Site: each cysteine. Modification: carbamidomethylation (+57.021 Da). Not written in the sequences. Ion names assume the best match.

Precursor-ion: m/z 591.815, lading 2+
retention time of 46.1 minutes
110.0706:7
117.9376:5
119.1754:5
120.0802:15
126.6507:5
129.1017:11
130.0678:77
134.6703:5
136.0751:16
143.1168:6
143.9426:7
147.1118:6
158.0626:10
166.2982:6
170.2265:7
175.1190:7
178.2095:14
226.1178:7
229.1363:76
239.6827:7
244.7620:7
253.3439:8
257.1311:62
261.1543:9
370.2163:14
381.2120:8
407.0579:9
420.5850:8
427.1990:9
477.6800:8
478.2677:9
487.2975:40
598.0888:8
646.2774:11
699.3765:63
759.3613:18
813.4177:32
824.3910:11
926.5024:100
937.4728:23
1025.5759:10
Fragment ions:
mz,ion
175.1190,y1+
487.2975,y4+
699.3765,y6+
813.4177,y7+
926.5024,y8+
1025.5759,y9+
158.0626,b1+
257.1311,b2+
370.2163,b3+
130.0678,a1+
229.1363,a2+
Proposed peptide: [+26.0157]-MVLNPDVNVR
Certainty: probable, 85%
Modifications: an acetaldehyde adduct on the N-terminus | Intensity explained: 64% | Bonds covered: 6 of 9 | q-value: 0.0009 | From protein: 4Fe-4S ferredoxin, iron-sulfur binding domain protein (Fjoh_1635, A5FJF2) | Location: 918-927 | Organism: Flavobacterium johnsoniae

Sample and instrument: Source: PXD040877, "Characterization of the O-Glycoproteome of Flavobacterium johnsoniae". Organism(s): Flavobacterium johnsoniae UW101. Experimental condition: strain: UW101; extract: SDS-PAGE gel bands, trypsin digest. Proteolytic enzyme: trypsin. Tandem mass spectra were obtained on Orbitrap Fusion Lumos.